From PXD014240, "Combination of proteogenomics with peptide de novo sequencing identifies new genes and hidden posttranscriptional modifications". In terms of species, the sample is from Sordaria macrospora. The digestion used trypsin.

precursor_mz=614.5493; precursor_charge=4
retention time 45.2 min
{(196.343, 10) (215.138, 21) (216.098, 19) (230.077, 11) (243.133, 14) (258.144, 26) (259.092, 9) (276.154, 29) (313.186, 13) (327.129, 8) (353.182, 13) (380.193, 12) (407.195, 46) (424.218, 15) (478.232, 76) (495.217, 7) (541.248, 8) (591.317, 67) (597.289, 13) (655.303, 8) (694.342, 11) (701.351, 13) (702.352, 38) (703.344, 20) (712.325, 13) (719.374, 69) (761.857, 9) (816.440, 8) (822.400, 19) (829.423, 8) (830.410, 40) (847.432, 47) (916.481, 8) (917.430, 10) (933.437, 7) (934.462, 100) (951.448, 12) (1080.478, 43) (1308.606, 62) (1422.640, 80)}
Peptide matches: {"IEHDKAQEELDNVSQQLAMEK": "confident, 99%"}
Mods: none
Chemical formula: C102H167N29O39S
Error: -0.6 ppm
Bond coverage: 17 of 20
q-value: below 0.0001
Protein match: Uncharacterized protein (SMACR_03465, A0A8S8ZXP4)
Position in protein: 1185-1205
Interpreted peaks: 215.138 a2, 216.098 internal SQ, 230.077 internal DN, 243.133 b2, 258.144 y2-H2O, 259.092 internal EE, 276.154 y2, 313.186 internal QLA, 380.193 b3, 407.195 y3, 424.218 y7²⁺, 478.232 y4, 495.217 b4, 591.317 y5, 597.289 b10²⁺, 694.342 b6, 701.351 y6-H2O, 702.352 y6-NH3, 719.374 y6, 822.400 b7, 829.423 y7-H2O, 830.410 y7-NH3, 847.432 y7, 917.430 y8-NH3, 933.437 b8-H2O, 934.462 y8, 951.448 b8, 1080.478 b9, 1308.606 b11, 1422.640 b12